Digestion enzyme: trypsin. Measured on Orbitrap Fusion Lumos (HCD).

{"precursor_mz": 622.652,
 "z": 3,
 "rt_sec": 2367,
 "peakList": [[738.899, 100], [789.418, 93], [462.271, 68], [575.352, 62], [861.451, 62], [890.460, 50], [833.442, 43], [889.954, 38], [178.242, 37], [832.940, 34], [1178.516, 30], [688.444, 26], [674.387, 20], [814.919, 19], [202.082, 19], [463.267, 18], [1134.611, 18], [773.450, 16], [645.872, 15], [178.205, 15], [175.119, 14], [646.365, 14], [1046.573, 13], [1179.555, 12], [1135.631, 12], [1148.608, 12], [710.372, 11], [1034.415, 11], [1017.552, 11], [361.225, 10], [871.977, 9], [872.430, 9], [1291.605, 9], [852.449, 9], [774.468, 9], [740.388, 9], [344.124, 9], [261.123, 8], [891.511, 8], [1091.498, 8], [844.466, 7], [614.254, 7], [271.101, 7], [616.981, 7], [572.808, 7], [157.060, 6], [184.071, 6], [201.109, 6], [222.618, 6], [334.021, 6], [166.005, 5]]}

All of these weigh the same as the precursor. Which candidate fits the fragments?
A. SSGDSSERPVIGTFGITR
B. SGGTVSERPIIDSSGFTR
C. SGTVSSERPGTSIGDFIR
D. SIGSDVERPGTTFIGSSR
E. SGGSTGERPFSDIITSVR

E.

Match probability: 0.99
Fragment annotation:
y1: 175.12
y3: 361.23
y4: 462.27
y5: 575.35
y6: 688.44
y10: 1134.61
y11^2: 645.87
y12^2: 710.37
y13^2: 738.90
y14^2: 789.42
y15^2: 832.94
y16^2: 861.45
y17^2: 889.95
b3: 202.08
b12: 1178.52
b13: 1291.61
y16-H2O^2: 852.45
b3-H2O: 184.07
b4-H2O: 271.10
precursor-NH3^3: 616.98
y15^2 iso1: 833.44
y17^2 iso1: 890.46